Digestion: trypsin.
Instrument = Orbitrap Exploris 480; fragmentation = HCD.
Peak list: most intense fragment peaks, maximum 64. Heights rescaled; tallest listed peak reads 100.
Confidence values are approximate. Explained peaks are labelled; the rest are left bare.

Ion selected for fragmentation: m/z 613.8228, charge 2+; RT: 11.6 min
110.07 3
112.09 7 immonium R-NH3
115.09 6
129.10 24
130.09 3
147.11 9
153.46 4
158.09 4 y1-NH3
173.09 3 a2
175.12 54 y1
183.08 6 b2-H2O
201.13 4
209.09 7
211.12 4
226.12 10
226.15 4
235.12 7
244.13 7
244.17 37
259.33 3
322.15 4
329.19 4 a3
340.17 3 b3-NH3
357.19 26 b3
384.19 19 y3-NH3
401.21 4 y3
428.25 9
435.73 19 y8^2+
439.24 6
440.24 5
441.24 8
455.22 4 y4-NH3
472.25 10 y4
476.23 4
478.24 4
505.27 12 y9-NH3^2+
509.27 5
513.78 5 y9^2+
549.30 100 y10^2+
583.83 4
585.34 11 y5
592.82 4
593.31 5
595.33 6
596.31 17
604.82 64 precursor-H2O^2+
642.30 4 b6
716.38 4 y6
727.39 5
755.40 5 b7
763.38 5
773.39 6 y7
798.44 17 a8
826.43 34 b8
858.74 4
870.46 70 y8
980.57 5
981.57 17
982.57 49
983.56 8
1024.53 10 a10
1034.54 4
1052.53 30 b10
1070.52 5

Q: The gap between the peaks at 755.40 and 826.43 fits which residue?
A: Observed difference: 71.03. Matching residue: alanine (A). Residue mass: 71.04.

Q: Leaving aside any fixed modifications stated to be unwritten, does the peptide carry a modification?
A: No modifications to list.

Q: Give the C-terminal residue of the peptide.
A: It is arginine (R).

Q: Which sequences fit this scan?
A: EARPGMLAPER - 99%

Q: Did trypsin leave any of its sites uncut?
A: None.

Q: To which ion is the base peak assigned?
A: It is y10^2+ at m/z 549.30: the last 10 residues (ARPGMLAPER), charge 2+.

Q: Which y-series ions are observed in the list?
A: y1, y3, y4, y5, y6, y7, y8, y9 and y10.

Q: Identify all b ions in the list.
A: b3, b6, b7, b8 and b10.